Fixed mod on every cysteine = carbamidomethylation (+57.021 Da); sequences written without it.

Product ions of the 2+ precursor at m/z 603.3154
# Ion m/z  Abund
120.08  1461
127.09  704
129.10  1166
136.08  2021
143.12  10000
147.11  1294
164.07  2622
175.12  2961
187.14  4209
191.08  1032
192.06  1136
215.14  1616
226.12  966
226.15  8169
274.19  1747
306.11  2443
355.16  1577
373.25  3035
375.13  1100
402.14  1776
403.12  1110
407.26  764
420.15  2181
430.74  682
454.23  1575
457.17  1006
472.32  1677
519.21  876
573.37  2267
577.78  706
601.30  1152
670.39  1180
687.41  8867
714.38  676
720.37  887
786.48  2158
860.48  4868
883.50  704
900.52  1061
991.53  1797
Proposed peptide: [Formyl]-YNNVNTVVVR (0.85) or something else (0.15)
PTMs: formylation on the N-terminus | Elemental formula: C52H84N16O17 | Monoisotopic mass: 1204.6200 Da | Share of listed intensity explained: 46% | Source protein: Isocitrate dehydrogenase [NAD] regulatory subunit A, mitochondrial (idhA, Q55BI2) | Residues: 123-132 | Species: Dictyostelium discoideum | Observed mass: 1204.616 Da
Peak labels: 175.12: y1; 274.19: y2; 373.25: y3; 472.32: y4; 573.37: y5; 687.41: y6; 786.48: y7; 900.52: y8; 192.06: b1; 306.11: b2; 420.15: b3; 519.21: b4; 670.39: y6-NH3; 883.50: y8-NH3; 402.14: b3-H2O; 403.12: b3-NH3; 164.07: a1; 136.08: Y immonium

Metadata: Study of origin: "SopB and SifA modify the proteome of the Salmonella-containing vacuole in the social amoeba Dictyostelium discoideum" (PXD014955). Species listed for the study: Dictyostelium discoideum and Salmonella enterica subsp. enterica serovar Typhimurium str. 14028S. Recorded for this sample: fraction: gel slice 7. For digestion, trypsin was used. Tandem mass spectra were obtained on Q Exactive by means of HCD fragmentation.